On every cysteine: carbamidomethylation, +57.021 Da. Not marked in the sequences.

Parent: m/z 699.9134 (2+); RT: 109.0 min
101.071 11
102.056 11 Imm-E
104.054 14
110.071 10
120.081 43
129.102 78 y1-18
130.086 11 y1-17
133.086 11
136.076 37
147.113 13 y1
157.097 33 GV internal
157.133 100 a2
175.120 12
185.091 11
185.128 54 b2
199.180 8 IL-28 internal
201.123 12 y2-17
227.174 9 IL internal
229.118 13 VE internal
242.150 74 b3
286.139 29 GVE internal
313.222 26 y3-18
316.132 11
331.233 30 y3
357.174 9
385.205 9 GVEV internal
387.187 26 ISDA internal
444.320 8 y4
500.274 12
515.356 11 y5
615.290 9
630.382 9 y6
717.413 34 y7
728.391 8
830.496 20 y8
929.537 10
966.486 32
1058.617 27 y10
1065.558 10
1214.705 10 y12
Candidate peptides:
* AIGVEVISDAILAK - 99%
Chemical formula: C63H111N15O20 | Explained intensity: 72% | Bond coverage: 10 of 13 | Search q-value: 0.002 | Measured neutral mass: 1397.812 Da | Cleavage: one end was not made by the enzyme | Residues whose order the peaks leave open: A1-I2, E5-V6, L12-A13

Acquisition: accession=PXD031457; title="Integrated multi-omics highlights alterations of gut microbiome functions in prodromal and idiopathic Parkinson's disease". Protease for the digest: trypsin. Mass spectrometer: Q Exactive HF.